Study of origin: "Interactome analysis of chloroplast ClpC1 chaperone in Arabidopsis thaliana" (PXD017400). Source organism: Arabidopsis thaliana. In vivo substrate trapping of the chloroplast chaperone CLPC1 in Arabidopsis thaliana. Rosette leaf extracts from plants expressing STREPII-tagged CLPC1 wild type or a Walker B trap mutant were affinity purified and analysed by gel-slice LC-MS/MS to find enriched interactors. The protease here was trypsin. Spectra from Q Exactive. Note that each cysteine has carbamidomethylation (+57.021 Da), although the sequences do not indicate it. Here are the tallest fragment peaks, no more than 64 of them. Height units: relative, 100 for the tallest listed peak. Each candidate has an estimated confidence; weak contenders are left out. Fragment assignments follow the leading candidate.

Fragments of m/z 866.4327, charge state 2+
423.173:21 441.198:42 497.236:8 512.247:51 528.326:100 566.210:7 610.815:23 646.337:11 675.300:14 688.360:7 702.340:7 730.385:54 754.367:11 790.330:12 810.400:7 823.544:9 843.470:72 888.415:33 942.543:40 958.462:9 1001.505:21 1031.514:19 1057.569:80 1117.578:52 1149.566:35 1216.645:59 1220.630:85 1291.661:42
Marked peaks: 528.326 = y4; 730.385 = y6 +SD; 843.470 = y7 +L; 942.543 = y8 +V; 1057.569 = y9 +D; 1220.630 = y10 +Y; 610.815 = y10^2; 1291.661 = y11 +A; 646.337 = y11^2; 754.367 = y13^2 +SE; 441.198 = b4; 675.300 = b6 +AY; 790.330 = b7 +D; 702.340 = y12-17^2
Hits:
#1 (pyro)-QISEAYDVLSDPQKR (prob. 99%)
Modifications: cyclisation to pyroglutamate on the N-terminus
Intensity explained: 64%
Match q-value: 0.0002
Order not shown by the fragments: Q1-I2, S3-E4, S10-D11, P12-R15